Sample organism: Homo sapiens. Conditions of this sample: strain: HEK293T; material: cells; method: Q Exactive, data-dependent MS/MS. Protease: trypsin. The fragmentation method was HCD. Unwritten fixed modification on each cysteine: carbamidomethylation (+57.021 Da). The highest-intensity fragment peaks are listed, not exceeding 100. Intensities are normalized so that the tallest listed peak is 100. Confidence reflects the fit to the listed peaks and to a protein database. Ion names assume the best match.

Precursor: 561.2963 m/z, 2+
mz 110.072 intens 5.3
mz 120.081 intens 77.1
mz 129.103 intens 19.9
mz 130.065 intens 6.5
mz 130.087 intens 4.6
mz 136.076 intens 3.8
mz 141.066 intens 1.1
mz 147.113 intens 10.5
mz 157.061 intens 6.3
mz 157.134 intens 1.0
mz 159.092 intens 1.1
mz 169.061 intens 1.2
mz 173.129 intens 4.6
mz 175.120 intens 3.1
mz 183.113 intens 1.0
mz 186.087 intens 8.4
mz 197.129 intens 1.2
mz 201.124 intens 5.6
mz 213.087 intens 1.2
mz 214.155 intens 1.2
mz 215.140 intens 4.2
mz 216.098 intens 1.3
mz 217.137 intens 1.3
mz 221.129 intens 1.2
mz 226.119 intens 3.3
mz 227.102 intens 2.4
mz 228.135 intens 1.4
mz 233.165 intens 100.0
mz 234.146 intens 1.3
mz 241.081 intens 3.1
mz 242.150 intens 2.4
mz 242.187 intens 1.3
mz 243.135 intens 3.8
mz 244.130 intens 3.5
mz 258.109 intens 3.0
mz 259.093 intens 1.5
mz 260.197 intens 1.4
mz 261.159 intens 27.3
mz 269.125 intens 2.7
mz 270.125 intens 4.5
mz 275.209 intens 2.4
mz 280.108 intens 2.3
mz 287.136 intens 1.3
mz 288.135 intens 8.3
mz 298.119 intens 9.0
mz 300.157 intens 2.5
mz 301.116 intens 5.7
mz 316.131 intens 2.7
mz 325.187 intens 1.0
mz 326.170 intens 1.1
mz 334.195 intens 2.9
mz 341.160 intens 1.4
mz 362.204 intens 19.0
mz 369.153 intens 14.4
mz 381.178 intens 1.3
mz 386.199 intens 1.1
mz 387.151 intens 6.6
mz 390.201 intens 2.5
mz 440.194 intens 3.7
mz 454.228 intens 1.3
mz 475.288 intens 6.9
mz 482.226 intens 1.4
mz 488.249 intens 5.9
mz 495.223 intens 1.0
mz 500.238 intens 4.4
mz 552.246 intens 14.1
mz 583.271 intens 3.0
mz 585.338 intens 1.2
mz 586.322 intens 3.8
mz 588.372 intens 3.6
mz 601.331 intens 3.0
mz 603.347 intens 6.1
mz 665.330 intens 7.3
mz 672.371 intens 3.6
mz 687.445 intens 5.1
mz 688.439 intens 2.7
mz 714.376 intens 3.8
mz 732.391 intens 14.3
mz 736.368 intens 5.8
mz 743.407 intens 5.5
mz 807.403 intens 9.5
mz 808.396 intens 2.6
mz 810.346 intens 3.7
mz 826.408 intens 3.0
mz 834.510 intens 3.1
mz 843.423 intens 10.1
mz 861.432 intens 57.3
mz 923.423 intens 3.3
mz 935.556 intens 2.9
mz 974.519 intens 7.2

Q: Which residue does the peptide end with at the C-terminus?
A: Lysine (K).

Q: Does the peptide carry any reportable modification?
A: No, none to report.

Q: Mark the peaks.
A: 120.08 imm(F), 129.10 y1-H2O+, 130.09 y1-NH3+, 147.11 y1+, 197.13 int(LT-H2O), 214.16 int(QL-CO), 215.14 int(LT), 216.10 int(TN), 233.17 a2+, 241.08 int(EE-H2O), 242.15 int(QL), 243.14 int(IE), 244.13 y2-NH3+, 258.11 int(EQ), 259.09 int(EE), 261.16 b2+, 362.20 y3+, 387.15 int(EEQ), 390.20 b3+, 475.29 y4+, 500.24 int(IEEQ), 585.34 y5-H2O+, 586.32 y5-NH3+, 603.35 y5+, 714.38 y6-H2O+, 732.39 y6+, 843.42 b7-H2O+, 861.43 b7+, 974.52 y8+

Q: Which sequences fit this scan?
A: FIEEQLTNK
How sure: 99%

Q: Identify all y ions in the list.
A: y1, y3, y4, y5, y6 and y8.

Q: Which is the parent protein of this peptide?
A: Protein FAM193A (FAM193A, P78312), residues 168 to 176.

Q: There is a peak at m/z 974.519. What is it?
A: m/z 974.519 is identified as y8+, representing the last 8 residues (IEEQLTNK), charge 1+.

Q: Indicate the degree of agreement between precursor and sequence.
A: m/z calculated: 561.2955. Resulting error: +1.4 ppm.